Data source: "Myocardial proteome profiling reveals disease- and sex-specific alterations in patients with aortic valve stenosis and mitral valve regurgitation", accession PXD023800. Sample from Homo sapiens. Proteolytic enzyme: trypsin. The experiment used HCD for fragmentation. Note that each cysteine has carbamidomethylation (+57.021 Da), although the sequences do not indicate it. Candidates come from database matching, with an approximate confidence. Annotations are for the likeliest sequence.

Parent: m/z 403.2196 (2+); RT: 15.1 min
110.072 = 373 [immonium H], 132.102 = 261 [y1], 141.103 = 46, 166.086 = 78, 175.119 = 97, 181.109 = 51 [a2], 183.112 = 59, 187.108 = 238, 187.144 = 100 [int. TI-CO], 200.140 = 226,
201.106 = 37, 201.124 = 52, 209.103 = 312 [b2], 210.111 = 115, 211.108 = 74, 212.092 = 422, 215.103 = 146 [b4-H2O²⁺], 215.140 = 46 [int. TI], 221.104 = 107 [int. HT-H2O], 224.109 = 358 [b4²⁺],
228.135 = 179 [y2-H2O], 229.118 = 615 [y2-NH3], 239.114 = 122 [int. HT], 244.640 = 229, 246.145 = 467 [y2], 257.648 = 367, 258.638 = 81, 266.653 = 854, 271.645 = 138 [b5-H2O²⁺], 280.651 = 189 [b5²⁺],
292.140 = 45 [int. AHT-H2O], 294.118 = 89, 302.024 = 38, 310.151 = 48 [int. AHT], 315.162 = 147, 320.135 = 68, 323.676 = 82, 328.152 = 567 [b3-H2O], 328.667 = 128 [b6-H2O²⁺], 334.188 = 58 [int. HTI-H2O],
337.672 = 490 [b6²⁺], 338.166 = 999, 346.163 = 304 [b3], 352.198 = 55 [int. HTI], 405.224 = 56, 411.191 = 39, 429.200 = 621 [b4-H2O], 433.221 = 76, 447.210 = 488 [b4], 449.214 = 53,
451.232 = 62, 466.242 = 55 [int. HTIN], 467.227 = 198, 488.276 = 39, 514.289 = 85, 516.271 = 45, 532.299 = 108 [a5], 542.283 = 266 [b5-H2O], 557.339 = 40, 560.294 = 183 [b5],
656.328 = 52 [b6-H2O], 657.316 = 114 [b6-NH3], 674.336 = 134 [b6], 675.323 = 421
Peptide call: HAHTINL - 0.95
Error: +0.5 ppm
Share of listed intensity explained: 57%
Cleavages seen: 5 of 6
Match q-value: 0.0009
Source protein: LIM domain-binding protein 3 (LDB3, O75112)
Protein positions: 721-727
Organism: Homo sapiens
Neutral mass: 804.425 Da
Order not shown by the fragments: H1-A2